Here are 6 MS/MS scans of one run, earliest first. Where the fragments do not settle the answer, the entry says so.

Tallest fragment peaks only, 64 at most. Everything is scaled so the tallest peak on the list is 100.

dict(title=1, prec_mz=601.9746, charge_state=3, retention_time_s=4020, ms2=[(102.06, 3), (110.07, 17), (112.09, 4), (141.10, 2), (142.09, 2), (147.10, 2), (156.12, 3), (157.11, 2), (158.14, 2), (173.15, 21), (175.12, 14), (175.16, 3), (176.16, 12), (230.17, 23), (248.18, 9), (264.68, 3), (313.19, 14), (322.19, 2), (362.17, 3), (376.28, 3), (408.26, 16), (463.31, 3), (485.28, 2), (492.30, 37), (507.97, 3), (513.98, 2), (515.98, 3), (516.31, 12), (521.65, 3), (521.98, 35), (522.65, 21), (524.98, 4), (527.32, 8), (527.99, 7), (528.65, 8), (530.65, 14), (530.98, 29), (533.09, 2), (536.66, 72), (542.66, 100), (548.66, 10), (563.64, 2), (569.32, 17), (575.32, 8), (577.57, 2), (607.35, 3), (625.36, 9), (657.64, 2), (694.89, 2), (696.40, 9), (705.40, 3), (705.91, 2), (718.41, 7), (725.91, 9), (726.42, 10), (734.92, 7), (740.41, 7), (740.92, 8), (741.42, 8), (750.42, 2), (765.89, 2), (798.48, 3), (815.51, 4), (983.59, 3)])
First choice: [TMT6plex]-S[Phospho]RTS[Phospho]PAPWK[TMT6plex]R - likely; or [TMT6plex]-SRT[Phospho]S[Phospho]PAPWK[TMT6plex]R - long shot; or [TMT6plex]-S[Phospho]RT[Phospho]SPAPWK[TMT6plex]R - long shot
Species: Mus musculus
Marked peaks under the best match:
y1	175.12
y4	815.51
y4^2	408.26
y6	983.59
y6^2	492.30
y1-18	157.11
y4-17	798.48
b4-98^2	362.17
precursor-98^3	569.32
R-17 immonium	112.09
cleaved tag	230.17

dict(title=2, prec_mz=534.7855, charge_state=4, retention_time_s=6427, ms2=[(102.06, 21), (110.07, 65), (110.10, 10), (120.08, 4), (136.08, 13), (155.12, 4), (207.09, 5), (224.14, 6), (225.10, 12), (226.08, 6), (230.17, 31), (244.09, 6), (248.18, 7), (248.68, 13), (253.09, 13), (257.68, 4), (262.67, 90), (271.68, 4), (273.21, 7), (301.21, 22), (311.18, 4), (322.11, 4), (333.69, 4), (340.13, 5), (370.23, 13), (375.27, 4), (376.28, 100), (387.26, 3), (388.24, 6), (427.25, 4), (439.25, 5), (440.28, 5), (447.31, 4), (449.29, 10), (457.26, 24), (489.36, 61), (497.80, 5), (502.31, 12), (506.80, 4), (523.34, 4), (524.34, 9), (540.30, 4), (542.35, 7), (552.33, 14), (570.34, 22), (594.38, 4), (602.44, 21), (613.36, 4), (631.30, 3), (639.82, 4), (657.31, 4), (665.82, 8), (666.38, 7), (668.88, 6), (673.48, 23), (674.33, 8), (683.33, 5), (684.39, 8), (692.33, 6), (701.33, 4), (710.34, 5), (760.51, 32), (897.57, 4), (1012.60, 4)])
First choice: [TMT6plex]-ASS[Phospho]LNENVDHSALLK[TMT6plex] - very likely; or [TMT6plex]-AS[Phospho]SLNENVDHSALLK[TMT6plex] - long shot
PTMs: a TMT 6/10/11-plex tag on the N-terminus, phosphorylation on S3 and a TMT 6/10/11-plex tag on K15; Theoretical neutral mass: 2135.1029 Da; Precursor error: +4.7 ppm; Species: Mus musculus
Marked peaks under the best match:
y1	376.28
y2	489.36
y3	602.44
y4	673.48
y5	760.51
y6	897.57
y6^2	449.29
y7	1012.60
y7^2	506.80
y9^2	613.36
b1	301.21
b2	388.24
y6-18^2	440.28
y7-18^2	497.80
y10-18^2	668.88
b2-18	370.23
b3-98	457.26
b4-98	570.34
b5-98	684.39
b10-98^2	639.82
b11-98^2	683.33
a1	273.21
int. HS-18	207.09
int. HS	225.10
int. NE-18	226.08
int. NE	244.09
int. DH	253.09
int. DHS-18	322.11
int. DHS	340.13
E immonium	102.06
H immonium	110.07
cleaved tag	230.17

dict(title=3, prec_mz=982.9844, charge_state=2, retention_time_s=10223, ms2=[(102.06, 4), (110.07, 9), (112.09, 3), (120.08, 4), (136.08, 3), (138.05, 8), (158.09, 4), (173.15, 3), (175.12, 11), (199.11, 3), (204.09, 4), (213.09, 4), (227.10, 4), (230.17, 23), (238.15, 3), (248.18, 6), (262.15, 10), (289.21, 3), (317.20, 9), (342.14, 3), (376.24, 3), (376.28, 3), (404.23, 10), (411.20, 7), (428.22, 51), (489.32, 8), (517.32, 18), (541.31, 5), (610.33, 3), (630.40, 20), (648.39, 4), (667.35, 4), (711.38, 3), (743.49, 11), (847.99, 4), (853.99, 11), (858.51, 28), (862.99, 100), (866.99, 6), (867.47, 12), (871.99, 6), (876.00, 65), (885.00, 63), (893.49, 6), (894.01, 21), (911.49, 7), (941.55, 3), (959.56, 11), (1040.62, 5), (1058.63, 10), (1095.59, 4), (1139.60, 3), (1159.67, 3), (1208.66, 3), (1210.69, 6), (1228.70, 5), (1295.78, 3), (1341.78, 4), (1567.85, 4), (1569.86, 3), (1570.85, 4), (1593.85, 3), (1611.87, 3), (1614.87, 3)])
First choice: [TMT6plex]-SSLLLDTVTS[Phospho]IPS[Phospho]SR - very likely
PTMs: a TMT 6/10/11-plex tag on the N-terminus, phosphorylation on S10 and phosphorylation on S13; Theoretical neutral mass: 1963.9471 Da; Precursor error: +3.6 ppm; Species: Mus musculus
Marked peaks:
y1	175.12
y2	262.15
b1	317.20
b2	404.23
b3	517.32
b4	630.40
b5	743.49
b6	858.51
b7	959.56
b8	1058.63
b9	1159.67
y1-17	158.09
y4-98	428.22
y5-98	541.31
b7-18	941.55
b8-18	1040.62
b10-98	1228.70
b11-98	1341.78
a1	289.21
a2	376.24
a3	489.32
R-17 immonium	112.09
cleaved tag	230.17

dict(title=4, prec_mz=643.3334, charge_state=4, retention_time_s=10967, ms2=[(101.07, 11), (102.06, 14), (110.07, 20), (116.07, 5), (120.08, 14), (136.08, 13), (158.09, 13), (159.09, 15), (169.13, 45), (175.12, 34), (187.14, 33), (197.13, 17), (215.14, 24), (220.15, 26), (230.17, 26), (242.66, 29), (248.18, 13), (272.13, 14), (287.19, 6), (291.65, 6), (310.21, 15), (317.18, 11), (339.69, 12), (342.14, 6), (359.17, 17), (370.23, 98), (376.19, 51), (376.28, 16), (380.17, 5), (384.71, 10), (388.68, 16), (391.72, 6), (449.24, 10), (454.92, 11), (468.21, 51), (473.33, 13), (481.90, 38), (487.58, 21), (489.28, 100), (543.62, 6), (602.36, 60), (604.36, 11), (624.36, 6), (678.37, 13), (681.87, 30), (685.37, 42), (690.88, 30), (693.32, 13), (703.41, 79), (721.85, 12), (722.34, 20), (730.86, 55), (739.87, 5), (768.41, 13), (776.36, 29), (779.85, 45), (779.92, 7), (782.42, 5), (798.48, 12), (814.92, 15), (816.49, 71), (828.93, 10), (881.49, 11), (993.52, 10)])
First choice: [TMT6plex]-GT[Phospho]PQT[Phospho]PK[TMT6plex]DDPVLTLLSNR - near certain
PTMs: a TMT 6/10/11-plex tag on the N-terminus, phosphorylation on T2, phosphorylation on T5 and a TMT 6/10/11-plex tag on K7; Theoretical neutral mass: 2569.2960 Da; Precursor error: +3.3 ppm; Species: Mus musculus
Marked peaks:
y1	175.12
y3	376.19
y4	489.28
y5	602.36
y6	703.41
y7	816.49
b1	287.19
b2	468.21
b4	693.32
b8^2	722.34
b9^2	779.85
y1-17	158.09
y2-17	272.13
y3-17	359.17
y7-18	798.48
b2-98	370.23
b5-98	776.36
b9-98^2	730.86
b11-98^2	828.93
int. PV-28	169.13
int. LT-28	187.14
int. PV	197.13
int. LT	215.14
int. PVL	310.21
int. PK[TMT6plex]DD	685.37
int. PK[TMT6plex]DDP	782.42
int. PK[TMT6plex]DDPV	881.49
Q immonium	101.07
cleaved tag	230.17

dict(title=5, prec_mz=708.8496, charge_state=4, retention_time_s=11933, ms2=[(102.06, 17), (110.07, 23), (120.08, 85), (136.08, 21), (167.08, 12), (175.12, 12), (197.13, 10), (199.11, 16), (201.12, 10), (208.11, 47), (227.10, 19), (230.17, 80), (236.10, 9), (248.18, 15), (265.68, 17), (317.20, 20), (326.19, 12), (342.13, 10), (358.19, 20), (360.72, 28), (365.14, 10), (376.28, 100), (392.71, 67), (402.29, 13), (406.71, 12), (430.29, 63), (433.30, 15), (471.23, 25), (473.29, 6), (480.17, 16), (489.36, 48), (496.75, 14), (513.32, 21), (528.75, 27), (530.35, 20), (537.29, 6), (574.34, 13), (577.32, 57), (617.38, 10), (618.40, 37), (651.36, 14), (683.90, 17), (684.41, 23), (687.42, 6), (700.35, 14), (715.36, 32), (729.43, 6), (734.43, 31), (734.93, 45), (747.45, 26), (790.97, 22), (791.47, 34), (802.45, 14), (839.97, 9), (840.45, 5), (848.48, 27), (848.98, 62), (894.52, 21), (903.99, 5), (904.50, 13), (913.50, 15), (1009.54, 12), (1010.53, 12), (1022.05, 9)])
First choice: [TMT6plex]-SLM[Oxidation]S[Phospho]S[Phospho]PEDLTK[TMT6plex]DFEELK[TMT6plex] - near certain
PTMs: a TMT 6/10/11-plex tag on the N-terminus, oxidation on M3, phosphorylation on S4, phosphorylation on S5, a TMT 6/10/11-plex tag on K11 and a TMT 6/10/11-plex tag on K17; Theoretical neutral mass: 2831.3561 Da; Precursor error: +4.6 ppm; Species: Mus musculus
Marked peaks:
y1	376.28
y2	489.36
y3	618.40
y4	747.45
y5	894.52
y6	1009.54
y7^2	683.90
y8^2	734.43
y9^2	790.97
y10^2	848.48
b1	317.20
b2	430.29
b3	577.32
y4-18	729.43
y10-17^2	839.97
y11-18^2	903.99
y11-17^2	904.50
b3-64	513.32
a2	402.29
int. PED	342.13
int. TK[TMT6plex]D	574.34
int. DLTK[TMT6plex]	687.42
E immonium	102.06
F immonium	120.08
cleaved tag	230.17
y8^2+i	734.93
y9^2+i	791.47
y6+i	1010.53

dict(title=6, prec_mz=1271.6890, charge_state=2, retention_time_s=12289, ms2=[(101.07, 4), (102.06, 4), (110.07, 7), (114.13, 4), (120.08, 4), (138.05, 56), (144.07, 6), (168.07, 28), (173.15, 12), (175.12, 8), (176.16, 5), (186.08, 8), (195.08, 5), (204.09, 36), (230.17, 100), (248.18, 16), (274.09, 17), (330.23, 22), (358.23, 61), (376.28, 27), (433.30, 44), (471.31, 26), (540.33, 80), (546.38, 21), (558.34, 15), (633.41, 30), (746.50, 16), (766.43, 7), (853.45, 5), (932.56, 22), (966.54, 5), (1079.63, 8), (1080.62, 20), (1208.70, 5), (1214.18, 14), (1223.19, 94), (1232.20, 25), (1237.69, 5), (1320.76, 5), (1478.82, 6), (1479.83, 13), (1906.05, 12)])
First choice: [TMT6plex]-QLS[Phospho]PESLGTLQFGELSLGK[TMT6plex] - likely; or [TMT6plex]-QLSPES[Phospho]LGTLQFGELSLGK[TMT6plex] - long shot
Species: Mus musculus
Marked peaks under the best match:
y1	376.28
y2	433.30
y3	546.38
y4	633.41
y5	746.50
y7	932.56
y8	1079.63
y10	1320.76
b1	358.23
b2	471.31
b3-98	540.33
b5-98	766.43
b6-98	853.45
b7-98	966.54
b10-98	1237.69
a1	330.23
Q immonium	101.07
E immonium	102.06
F immonium	120.08
cleaved tag	230.17

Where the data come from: The sample comes from Mus musculus. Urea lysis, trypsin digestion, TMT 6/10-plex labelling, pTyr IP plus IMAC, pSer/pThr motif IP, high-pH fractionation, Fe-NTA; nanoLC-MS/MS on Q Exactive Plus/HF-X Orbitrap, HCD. Sample details: method: TMT labelled, phosphopeptide enrichment, LC-MS/MS. Proteins were proteolysed with trypsin. Fragmentation was done with HCD.